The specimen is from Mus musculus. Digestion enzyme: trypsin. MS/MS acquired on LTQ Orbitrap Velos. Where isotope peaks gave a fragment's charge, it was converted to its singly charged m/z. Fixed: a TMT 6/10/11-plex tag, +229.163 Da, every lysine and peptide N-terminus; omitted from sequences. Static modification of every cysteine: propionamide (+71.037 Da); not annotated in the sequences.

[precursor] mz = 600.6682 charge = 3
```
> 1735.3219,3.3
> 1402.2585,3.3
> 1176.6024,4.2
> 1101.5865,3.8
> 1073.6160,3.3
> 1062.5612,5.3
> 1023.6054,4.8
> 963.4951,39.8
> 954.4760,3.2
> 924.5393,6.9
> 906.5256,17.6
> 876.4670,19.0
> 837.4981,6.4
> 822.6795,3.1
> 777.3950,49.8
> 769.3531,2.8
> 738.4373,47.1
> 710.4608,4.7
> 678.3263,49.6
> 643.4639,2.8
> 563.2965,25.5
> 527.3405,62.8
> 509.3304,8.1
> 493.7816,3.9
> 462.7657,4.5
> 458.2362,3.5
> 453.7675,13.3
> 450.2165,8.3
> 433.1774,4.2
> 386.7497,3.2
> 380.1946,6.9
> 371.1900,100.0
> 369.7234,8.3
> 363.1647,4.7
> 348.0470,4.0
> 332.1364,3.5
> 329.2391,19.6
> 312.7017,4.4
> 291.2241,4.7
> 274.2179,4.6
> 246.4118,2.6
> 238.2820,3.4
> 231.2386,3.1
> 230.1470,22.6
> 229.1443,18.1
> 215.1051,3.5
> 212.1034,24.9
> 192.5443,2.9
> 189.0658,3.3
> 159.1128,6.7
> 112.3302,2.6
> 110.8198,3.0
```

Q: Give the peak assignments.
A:
527.34	b3
777.40	y6
678.33	y5
738.44	b5
963.50	y8
563.30	y4
212.10	int(PN)
329.24	b1
876.47	y7
906.53	b7-H2O
450.22	y3
509.33	b3-H2O
924.54	b7
380.19	y6-H2O++
837.50	b6
1062.56	y9
1023.61	b8
1176.60	y10
332.14	y2-NH3
215.11	int(VD)

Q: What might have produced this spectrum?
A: VPTPNVSVVDLTCR
ID confidence: secure

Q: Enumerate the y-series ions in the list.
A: y3, y4, y5, y6, y7, y8, y9 and y10.

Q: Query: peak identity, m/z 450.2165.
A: m/z 450.2165, ion y3, the last 3 residues (TCR), charge 1+.

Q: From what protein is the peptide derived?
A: Glyceraldehyde-3-phosphate dehydrogenase, testis-specific (Gapdhs, Q64467), residues 339 to 352; it is shared, with other genes numbering 3.